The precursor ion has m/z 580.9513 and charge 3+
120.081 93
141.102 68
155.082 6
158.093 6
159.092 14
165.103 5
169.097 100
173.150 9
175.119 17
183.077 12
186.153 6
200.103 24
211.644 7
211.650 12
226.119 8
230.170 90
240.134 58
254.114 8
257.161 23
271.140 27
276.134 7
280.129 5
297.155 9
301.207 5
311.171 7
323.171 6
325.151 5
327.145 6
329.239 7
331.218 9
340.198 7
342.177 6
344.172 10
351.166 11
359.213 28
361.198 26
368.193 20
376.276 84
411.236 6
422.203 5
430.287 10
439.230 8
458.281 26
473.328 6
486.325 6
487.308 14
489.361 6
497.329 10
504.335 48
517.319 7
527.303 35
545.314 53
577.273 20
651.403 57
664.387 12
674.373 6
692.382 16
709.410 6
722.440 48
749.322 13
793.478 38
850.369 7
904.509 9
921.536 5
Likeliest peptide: (tmt)-EVSFQATGDSEWR (confident, 99%)
Mods: a TMT 6/10/11-plex tag on the N-terminus
Precursor mass error: +0.2 ppm
Bond coverage: 9 of 12
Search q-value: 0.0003
Taxon: Mus musculus
Observed mass: 1739.832 Da
Identified fragments:
120.081	imm(F)
158.093	y1-NH3
159.092	imm(W)
175.119	y1
230.170	intact tag
331.218	a1
344.172	y2-NH3
359.213	b1
361.198	y2
430.287	a2
458.281	b2
517.319	a3
527.303	b3-H2O
545.314	b3
577.273	y4
664.387	a4
674.373	b4-H2O
692.382	b4
749.322	y6
850.369	y7

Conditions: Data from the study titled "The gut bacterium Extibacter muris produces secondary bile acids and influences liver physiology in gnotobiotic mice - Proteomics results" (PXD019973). Sample source (organism): Mus musculus. Sample conditions: material: liver. Protein digestion was performed with trypsin. Acquired on Q Exactive HF.